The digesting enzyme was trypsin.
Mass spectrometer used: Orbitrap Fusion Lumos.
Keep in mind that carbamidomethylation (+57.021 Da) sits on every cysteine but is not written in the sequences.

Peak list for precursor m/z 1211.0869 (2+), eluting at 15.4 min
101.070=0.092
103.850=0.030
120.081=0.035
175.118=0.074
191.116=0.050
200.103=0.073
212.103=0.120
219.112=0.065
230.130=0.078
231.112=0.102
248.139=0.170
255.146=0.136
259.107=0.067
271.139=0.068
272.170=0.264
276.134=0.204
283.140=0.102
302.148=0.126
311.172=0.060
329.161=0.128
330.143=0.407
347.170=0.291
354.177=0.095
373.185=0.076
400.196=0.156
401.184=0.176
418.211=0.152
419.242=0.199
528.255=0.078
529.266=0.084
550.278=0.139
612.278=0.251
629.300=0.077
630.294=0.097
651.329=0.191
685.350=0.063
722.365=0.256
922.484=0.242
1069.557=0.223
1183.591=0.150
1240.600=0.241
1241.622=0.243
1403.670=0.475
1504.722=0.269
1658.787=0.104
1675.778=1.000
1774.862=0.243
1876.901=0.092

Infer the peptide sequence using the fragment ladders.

The uncharged mass of the precursor at m/z 1211.0869 (2+) is 2420.159 Da.

With water plus a proton (19.018) as the starting point, the y ladder from the C-terminus reads:
y1 175.118: +156.100 = R
y2 272.170: +97.052 = P
y3 419.242: +147.072 = F
y4 550.278: +131.036 = M
y5 651.329: +101.051 = T
y6 722.365: +71.036 = A
y8 922.484: +200.119 = maybe L/I + S, or T + V; order not shown
y9 1069.557: +147.073 = F
y10 1183.591: +114.034 = N
y11 1240.600: +57.009 = G
y12 1403.670: +163.070 = Y
y13 1504.722: +101.052 = T
y15 1675.778: +171.056 = maybe G + N; order not shown
y16 1774.862: +99.084 = V
Subtract the last y ion from the whole peptide (MH+): 646.30 = unidentified residues

Series: b; read from: N-terminus; start: a proton (1.007):
b2 276.134: +275.127 = maybe F + Q, or K + M(+15.99); order not shown
b3 347.170: +71.036 = A
b4 418.211: +71.041 = A

Across the two ladders, b 418.211 to the complement of y 1774.862: 229.10 = maybe Q + T; order not shown

These steps get as far as [gap 275.127]AA[gap 229.10]V[gap 171.056]TYGNF[gap 200.119]ATMFPR, leaving the gaps open.

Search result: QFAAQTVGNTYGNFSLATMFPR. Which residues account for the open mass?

Gap 275.127 -> QF (275.127)
Gap 229.10 -> QT (229.106)
Gap 171.056 -> GN (171.064)
Gap 200.119 -> SL (200.116)
Calculated mass 2420.158 Da; observed 2420.159 Da.

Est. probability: 0.99
Annotation:
y15: 1675.778
y12: 1403.670
b3-NH3: 330.143
b3: 347.170
y13: 1504.722
y2: 272.170
y6: 722.365
y16: 1774.862
y8: 922.484
y11: 1240.600
y9: 1069.557
b2: 276.134
y3: 419.242
y5: 651.329
b4-NH3: 401.184
a2: 248.139
b4-H2O: 400.196
b4: 418.211
y10: 1183.591
y4: 550.278
y2-NH3: 255.146
b3-H2O: 329.161
y15-NH3: 1658.787
b6-NH3: 630.294
a1: 101.070
b5-H2O: 528.255
b6-H2O: 629.300
y1: 175.118
int AQ: 200.103
int AAQ: 271.139
b2-NH3: 259.107
int FA: 219.112
int FA-CO: 191.116
Imm-F: 120.081